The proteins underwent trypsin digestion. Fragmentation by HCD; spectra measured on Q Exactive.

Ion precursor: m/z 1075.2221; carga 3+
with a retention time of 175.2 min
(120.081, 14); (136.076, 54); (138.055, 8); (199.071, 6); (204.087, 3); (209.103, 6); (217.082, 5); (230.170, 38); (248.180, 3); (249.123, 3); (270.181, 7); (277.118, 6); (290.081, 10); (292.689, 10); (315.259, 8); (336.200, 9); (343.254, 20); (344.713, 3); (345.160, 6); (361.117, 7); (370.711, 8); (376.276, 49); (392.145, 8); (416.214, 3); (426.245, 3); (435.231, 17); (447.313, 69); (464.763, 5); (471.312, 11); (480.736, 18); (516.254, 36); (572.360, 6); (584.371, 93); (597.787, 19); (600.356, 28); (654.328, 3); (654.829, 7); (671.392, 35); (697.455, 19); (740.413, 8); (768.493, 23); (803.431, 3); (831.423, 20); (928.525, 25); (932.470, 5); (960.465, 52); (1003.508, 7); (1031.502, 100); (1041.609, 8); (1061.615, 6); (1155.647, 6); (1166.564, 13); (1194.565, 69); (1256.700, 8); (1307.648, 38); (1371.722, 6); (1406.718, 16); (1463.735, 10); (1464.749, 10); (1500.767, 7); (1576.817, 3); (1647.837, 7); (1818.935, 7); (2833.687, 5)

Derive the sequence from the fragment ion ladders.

The precursor, m/z 1075.2221 with charge state 3+, has neutral mass 3222.644 Da.

The y-ion series, read from the C-terminus, with a start of 19.018 (water plus a proton):
y1 376.276: +357.258 = K(+229.16)
y2 447.313: +71.037 = A
y3 584.371: +137.058 = H
y4 697.455: +113.084 = L/I
y5 768.493: +71.038 = A
y6 928.525: +160.032 = C(+57.02)
y7 1041.609: +113.084 = L/I
y8 1155.647: +114.038 = N
y9 1256.700: +101.053 = T
y10 1371.722: +115.022 = D
y11 1500.767: +129.045 = E
y12 1647.837: +147.070 = F
Delta (MH+ - last y): 1575.81 = a gap that this step does not resolve

The b ladder begins at 1.007 (a proton) and is read from the N-terminus:
b1 343.254: +342.247 = L/I with the terminal +229.16
b2 471.312: +128.058 = Q
b3 600.356: +129.044 = E
b4 671.392: +71.036 = A
b5 831.423: +160.031 = C(+57.02)
b6 960.465: +129.042 = E
b7 1031.502: +71.037 = A
b8 1194.565: +163.063 = Y
b9 1307.648: +113.083 = L/I
b10 1406.718: +99.070 = V
b11 1463.735: +57.017 = G
b12 1576.817: +113.082 = L/I

Answer: the peptide is (+229.16)-LQEAC(+57.02)EAYLVGLFEDTNLC(+57.02)AIHAK(+229.16), with calculated mass 3222.646 Da. These steps cannot tell L from I.

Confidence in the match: very strong
Peak labels: 120.081 imm F, 136.076 imm Y, 199.071 internal DT-H2O, 209.103 internal HA, 217.082 internal DT, 230.170 whole tag, 249.123 internal FE-CO, 270.181 internal LVG, 277.118 internal FE, 290.081 internal C(+57.02)E, 292.689 y3 2+, 315.259 a1, 343.254 b1, 345.160 internal LC(+57.02)A, 361.117 internal EAC(+57.02), 376.276 y1, 392.145 internal FED, 447.313 y2, 464.763 y6 2+, 471.312 b2, 572.360 a3, 584.371 y3, 600.356 b3, 671.392 b4, 697.455 y4, 768.493 y5, 803.431 a5, 831.423 b5, 928.525 y6, 932.470 a6, 960.465 b6, 1003.508 a7, 1031.502 b7, 1041.609 y7, 1155.647 y8, 1166.564 a8, 1194.565 b8, 1256.700 y9, 1307.648 b9, 1371.722 y10, 1406.718 b10, 1463.735 b11, 1464.749 b11 isotope, 1500.767 y11, 1576.817 b12, 1647.837 y12